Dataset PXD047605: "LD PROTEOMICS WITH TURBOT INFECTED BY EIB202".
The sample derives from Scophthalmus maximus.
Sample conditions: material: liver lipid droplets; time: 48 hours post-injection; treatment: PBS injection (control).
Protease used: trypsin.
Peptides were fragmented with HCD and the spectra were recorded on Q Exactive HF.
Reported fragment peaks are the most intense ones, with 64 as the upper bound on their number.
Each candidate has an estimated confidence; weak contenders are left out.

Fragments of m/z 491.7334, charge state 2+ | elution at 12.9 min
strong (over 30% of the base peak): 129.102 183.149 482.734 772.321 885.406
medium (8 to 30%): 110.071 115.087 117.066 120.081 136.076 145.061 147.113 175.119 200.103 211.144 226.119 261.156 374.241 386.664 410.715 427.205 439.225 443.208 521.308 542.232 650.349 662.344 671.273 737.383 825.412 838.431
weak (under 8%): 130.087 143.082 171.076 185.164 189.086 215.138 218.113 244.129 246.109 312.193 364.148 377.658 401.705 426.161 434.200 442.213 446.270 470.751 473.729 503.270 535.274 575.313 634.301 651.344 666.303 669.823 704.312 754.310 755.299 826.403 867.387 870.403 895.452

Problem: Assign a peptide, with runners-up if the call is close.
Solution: PLTEDHDR [near certain, 99%]

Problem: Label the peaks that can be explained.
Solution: 175.119 = y1, 427.205 = y3, 542.232 = y4, 671.273 = y5, 772.321 = y6, 386.664 = y6 2+, 885.406 = y7, 443.208 = y7 2+, 211.144 = b2, 312.193 = b3, 754.310 = y6-H2O, 755.299 = y6-NH3, 377.658 = y6-H2O 2+, 434.200 = y7-H2O 2+, 183.149 = a2, 215.138 = int LT, 110.071 = imm(H)

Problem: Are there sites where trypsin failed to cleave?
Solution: No missed sites.

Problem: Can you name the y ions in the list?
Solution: y1, y3, y4, y5, y6 and y7.

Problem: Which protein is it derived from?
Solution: Putative flavin reductase (NADPH) isoform 2 (SMAX5B_019970, A0A2U9B446), residues 128 to 135 (shared; other genes: 1).